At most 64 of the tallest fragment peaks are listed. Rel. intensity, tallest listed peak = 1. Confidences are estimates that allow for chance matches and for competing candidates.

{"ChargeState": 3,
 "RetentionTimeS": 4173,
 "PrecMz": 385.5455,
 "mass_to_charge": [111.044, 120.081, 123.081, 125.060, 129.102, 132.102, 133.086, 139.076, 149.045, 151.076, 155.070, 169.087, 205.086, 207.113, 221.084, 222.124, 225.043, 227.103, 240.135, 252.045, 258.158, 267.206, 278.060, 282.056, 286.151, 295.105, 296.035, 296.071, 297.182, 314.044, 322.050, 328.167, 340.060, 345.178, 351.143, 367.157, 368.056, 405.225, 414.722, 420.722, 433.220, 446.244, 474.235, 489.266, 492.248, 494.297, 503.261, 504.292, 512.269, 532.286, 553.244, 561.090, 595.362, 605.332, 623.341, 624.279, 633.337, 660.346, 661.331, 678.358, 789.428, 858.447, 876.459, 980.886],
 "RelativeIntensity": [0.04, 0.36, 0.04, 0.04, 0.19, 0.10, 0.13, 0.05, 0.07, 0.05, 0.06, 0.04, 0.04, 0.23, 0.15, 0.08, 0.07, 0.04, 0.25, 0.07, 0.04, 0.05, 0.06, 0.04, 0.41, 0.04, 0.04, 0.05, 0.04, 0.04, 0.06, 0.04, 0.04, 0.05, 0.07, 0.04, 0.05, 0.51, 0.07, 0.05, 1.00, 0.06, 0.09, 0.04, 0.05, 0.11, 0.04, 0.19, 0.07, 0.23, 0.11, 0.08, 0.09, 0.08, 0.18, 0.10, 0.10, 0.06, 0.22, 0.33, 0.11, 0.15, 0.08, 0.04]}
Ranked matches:
1. REFVEKSFL	confident, 99%
Mods: none | Mass error: +1.3 ppm | Intensity explained: 55% | From protein: GDP-mannose 4,6 dehydratase (GMDS, O60547) | Protein's organism: Homo sapiens | Observed mass: 1153.615 Da | Residues whose order the peaks leave open: R1-E2
Annotated peaks: 120.08 [Imm-F], 132.10 [y1+], 258.16 [a2+], 286.15 [b2+], 345.18 [int. EKS], 405.23 [a3+], 433.22 [b3+], 492.25 [int. EKSF], 494.30 [y4+], 503.26 [b8-H2O++], 504.29 [a4+], 512.27 [b8++], 532.29 [b4+], 605.33 [y5-H2O+], 623.34 [y5+], 633.34 [a5+], 661.33 [b5+], 789.43 [b6+], 858.45 [b7-H2O+], 876.46 [b7+]

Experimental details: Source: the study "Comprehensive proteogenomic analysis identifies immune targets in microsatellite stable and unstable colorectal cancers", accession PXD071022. The sample was taken from Homo sapiens. Experimental condition: material: primary tumor tissue (colon); clinical group: colorectal adenocarcinoma; extract: HLA class I peptides (W6/32 immunoprecipitation). The peptides were not produced by a protease digestion step. Analysis was carried out on Orbitrap Ascend.